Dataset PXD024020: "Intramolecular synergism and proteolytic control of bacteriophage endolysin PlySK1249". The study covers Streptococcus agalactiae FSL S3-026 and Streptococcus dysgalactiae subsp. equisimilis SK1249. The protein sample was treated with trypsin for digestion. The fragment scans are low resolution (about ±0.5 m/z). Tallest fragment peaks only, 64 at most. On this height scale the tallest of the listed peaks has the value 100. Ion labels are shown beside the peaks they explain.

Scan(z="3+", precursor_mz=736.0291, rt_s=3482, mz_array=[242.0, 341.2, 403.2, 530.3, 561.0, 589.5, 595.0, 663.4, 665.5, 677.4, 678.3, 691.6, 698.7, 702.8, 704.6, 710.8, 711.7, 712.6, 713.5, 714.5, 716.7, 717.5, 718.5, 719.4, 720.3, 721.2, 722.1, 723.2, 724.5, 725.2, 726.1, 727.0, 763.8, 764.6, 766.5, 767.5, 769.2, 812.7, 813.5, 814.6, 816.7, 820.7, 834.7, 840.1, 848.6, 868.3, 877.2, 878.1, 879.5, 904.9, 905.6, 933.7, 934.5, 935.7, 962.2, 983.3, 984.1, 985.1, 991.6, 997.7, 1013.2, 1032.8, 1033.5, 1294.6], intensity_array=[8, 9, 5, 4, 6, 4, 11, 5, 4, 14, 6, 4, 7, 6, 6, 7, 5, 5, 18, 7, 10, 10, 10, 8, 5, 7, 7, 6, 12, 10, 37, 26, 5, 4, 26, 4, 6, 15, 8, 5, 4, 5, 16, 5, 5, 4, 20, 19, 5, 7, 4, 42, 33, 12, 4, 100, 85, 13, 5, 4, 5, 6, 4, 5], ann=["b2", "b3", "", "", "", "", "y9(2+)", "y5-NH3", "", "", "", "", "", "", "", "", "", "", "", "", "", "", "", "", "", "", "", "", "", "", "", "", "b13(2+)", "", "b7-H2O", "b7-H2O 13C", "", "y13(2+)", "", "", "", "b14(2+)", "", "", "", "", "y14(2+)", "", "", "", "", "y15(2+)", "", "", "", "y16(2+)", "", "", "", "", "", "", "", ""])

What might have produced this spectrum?
IQVLESNYAGHQWIDNYR
Match confidence: 0.99

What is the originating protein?
Glucan-binding protein B (ssaA2, A0AB38VIT6, Streptococcus agalactiae), residues 132 to 149 (shared; other genes: 2).

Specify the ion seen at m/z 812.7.
At m/z 812.7: y13(2+), corresponding to the last 13 residues (SNYAGHQWIDNYR), charge 2+.

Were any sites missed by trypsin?
No missed cleavages.

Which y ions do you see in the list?
y9, y13, y14, y15 and y16.